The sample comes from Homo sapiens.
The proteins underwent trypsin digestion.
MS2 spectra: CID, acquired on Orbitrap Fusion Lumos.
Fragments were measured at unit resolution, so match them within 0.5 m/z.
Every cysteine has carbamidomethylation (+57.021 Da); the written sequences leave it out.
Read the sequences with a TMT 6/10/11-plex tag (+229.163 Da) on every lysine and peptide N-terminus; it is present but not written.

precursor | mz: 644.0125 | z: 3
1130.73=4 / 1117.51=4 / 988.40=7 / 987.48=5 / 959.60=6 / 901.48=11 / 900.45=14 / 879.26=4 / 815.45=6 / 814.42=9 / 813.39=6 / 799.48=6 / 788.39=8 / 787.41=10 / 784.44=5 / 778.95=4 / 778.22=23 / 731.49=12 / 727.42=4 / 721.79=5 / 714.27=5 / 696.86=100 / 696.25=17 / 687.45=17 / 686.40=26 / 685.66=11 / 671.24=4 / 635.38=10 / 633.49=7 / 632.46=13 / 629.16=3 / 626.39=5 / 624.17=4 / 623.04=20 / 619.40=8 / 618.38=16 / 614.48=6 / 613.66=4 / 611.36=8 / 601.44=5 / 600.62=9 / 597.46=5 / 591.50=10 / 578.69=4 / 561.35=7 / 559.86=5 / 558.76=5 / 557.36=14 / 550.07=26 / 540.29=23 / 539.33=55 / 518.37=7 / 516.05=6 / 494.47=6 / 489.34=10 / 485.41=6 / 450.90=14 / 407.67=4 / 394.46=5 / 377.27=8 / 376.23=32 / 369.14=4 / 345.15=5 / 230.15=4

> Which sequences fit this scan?
EELGELSEQFYK, very strong, 99%

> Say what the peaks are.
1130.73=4 [none] / 1117.51=4 [none] / 988.40=7 [none] / 987.48=5 [b7] / 959.60=6 [none] / 901.48=11 [none] / 900.45=14 [b6] / 879.26=4 [none] / 815.45=6 [y4 iso1] / 814.42=9 [y4] / 813.39=6 [none] / 799.48=6 [none] / 788.39=8 [none] / 787.41=10 [b5] / 784.44=5 [none] / 778.95=4 [none] / 778.22=23 [b11 2+ or y11-NH3 2+] / 731.49=12 [none] / 727.42=4 [none] / 721.79=5 [y10 2+] / 714.27=5 [none] / 696.86=100 [none] / 696.25=17 [b10 2+] / 687.45=17 [none] / 686.40=26 [y3] / 685.66=11 [none] / 671.24=4 [none] / 635.38=10 [none] / 633.49=7 [none] / 632.46=13 [none] / 629.16=3 [none] / 626.39=5 [none] / 624.17=4 [none] / 623.04=20 [b9 2+] / 619.40=8 [none] / 618.38=16 [none] / 614.48=6 [none] / 613.66=4 [none] / 611.36=8 [none] / 601.44=5 [none] / 600.62=9 [none] / 597.46=5 [none] / 591.50=10 [none] / 578.69=4 [none] / 561.35=7 [none] / 559.86=5 [none] / 558.76=5 [b8 2+] / 557.36=14 [none] / 550.07=26 [none] / 540.29=23 [y2 iso1] / 539.33=55 [y2] / 518.37=7 [none] / 516.05=6 [none] / 494.47=6 [none] / 489.34=10 [none] / 485.41=6 [none] / 450.90=14 [b6 2+] / 407.67=4 [y4 2+] / 394.46=5 [none] / 377.27=8 [y1 iso1] / 376.23=32 [y1] / 369.14=4 [none] / 345.15=5 [none] / 230.15=4 [none]

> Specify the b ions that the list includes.
b5, b6, b7, b8, b9 and b10.